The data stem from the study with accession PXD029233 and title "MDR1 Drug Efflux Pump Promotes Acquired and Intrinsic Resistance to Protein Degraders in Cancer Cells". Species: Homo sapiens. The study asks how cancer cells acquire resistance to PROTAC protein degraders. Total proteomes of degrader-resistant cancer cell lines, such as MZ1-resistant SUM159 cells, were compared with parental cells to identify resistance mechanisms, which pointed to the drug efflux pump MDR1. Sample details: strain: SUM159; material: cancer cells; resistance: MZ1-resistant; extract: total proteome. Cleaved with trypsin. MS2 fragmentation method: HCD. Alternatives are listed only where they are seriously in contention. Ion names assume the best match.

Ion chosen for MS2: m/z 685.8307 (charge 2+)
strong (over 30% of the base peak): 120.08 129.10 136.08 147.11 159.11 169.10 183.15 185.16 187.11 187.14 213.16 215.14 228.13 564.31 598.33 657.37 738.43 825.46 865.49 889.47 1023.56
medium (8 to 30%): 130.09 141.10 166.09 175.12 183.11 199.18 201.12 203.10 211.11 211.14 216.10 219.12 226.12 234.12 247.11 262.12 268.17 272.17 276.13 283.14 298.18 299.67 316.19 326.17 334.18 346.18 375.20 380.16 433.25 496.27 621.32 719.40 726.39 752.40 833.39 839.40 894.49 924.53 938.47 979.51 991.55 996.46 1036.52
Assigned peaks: Imm-F 120.08; Imm-Y 136.08; y1 175.12; b2-NH3 211.11; b2 228.13; b3 375.20; y8 833.39; y9 996.46
Possible peptides: {"INFYC(+57.02)P(+15.99)GSALGR": 0.30, "something unlisted": 0.70}